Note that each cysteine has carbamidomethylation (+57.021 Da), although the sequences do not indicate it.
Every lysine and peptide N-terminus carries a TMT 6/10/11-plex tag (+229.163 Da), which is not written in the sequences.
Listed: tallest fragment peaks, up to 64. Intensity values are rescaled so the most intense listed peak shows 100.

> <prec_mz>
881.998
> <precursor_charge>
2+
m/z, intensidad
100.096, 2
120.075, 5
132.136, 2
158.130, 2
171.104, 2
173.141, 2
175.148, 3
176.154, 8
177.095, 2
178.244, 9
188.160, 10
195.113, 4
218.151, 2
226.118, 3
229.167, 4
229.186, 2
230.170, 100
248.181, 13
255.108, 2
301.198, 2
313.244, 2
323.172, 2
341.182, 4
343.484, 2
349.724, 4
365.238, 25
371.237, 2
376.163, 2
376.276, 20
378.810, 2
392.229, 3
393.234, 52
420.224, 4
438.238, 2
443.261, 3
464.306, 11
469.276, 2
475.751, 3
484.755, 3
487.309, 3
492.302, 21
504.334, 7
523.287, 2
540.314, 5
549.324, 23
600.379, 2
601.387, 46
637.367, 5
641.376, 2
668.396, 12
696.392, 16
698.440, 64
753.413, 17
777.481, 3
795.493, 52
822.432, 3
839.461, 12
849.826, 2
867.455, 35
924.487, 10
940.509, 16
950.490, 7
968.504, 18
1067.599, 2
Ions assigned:
- y1+ +K, 376.276
- y2+ +Q, 504.334
- y3+ +P, 601.387
- y4+ +P, 698.440
- y5+ +P, 795.493
- y8+ +GNT, 1067.599
- b1+ +Y, 393.234
- b2+ +V, 492.302
- b3+ +G, 549.324
- b4+ +F, 696.392
- b5+ +G, 753.413
- b6+ +N, 867.455
- b7+ +T, 968.504
- y2-NH3+, 487.309
- b7-H2O+, 950.490
- a1+, 365.238
- a2+, 464.306
- a4+, 668.396
- a6+, 839.461
- a7+, 940.509
- int(PP), 195.113
- int(PQ), 226.118
- int(PPQ), 323.172
- int(GFGN), 376.163
- int(PPPQ), 420.224
- tag ion, 230.170
Best candidate: YVGFGNTPPPQK (confident)
Mods: only the fixed ones
Molecular formula: C77[13C]8H129N17[15N]2O21
Calculated mass: 1761.9820 Da
Explained intensity: 81%
Bond coverage: 11 of 11
Species: Homo sapiens
Residues whose order the peaks leave open: none

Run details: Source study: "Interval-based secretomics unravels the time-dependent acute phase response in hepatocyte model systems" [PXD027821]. This sample is of Homo sapiens origin. The sample: material: secretome (cell culture supernatant). The proteins had been digested by trypsin. Measurements were performed with Q Exactive as the instrument.